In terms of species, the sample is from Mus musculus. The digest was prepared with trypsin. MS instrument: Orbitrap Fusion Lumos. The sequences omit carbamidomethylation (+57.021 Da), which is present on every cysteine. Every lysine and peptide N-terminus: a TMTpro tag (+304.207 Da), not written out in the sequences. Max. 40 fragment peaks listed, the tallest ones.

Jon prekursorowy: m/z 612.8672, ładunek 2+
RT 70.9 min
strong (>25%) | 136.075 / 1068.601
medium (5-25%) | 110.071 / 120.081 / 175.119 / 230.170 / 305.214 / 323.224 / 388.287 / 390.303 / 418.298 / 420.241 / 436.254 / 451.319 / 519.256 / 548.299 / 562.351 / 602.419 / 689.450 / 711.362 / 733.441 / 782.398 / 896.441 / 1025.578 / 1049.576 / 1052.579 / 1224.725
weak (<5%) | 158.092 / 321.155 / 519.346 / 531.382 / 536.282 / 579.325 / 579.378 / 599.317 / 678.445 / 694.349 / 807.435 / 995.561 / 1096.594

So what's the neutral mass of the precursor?
Using (m/z − 1.00728) × 2, the mass is 1223.720 Da.

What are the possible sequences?
LLASPTYR (99%)

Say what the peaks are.
imm(Y) (136.08) | y1-NH3 (158.09) | y1 (175.12) | cleaved tag (305.21) | y2-NH3 (321.16) | a1 (390.30) | b1 (418.30) | y4-NH3 (519.26) | b2 (531.38) | y4 (536.28) | b3 (602.42) | b4 (689.45) | y6 (694.35) | y7 (807.44) | precursor (1224.73)
Looks chimeric with: DQYANYVVQK, 3+, precursor 612.68. Ions: y1 (451.32) | b2 (548.30) | y2 (579.38) | y3 (678.45) | b3 (711.36) | b4 (782.40) | b5 (896.44)